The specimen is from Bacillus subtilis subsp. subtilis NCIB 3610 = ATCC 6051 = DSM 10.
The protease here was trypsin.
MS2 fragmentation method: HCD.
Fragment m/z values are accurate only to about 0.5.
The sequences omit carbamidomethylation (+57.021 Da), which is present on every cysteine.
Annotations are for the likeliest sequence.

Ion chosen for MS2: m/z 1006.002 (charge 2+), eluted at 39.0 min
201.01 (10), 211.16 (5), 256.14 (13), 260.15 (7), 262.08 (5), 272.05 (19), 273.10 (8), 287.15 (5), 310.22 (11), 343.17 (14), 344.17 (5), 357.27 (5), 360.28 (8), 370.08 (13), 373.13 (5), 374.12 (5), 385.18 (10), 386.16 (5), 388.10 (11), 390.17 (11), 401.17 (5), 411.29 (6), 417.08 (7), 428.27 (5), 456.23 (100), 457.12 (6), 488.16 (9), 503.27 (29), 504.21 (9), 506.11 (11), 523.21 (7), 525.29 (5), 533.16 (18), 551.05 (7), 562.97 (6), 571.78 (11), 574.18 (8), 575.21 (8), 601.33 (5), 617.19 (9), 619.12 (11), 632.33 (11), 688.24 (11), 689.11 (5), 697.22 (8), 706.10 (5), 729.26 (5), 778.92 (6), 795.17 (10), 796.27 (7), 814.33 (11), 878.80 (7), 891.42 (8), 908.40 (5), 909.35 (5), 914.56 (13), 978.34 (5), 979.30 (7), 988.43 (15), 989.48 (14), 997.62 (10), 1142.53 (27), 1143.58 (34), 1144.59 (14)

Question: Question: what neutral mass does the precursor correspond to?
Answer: Evaluating 2 × (m/z − 1.00728) gives 2009.989 Da.

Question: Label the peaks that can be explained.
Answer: 262.08 (y2+ +SR) | 390.17 (y3+ +Q) | 503.27 (y4+ +I) | 632.33 (y5+ +E) | 908.40 (y7+ +LY) | 1142.53 (y9+ +HP) | 571.78 (y9++) | 814.33 (y13++) | 256.14 (b3+ +LAA) | 385.18 (b4+ +E) | 456.23 (b5+ +A) | 373.13 (y3-NH3+) | 891.42 (y7-NH3+) | 601.33 (b6-H2O+) | 688.24 (b7-H2O+) | 357.27 (a4+) | 428.27 (a5+) | 988.43 (b9-H2O+ or y8-NH3+) | 457.12 (b5+ isotope) | 504.21 (y4+ isotope) | 689.11 (b7-H2O+ isotope)

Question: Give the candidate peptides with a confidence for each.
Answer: LAAEAYSYHPLYEIQSR
Match probability: 0.99

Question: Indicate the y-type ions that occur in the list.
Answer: y2, y3, y4, y5, y7, y9 and y13.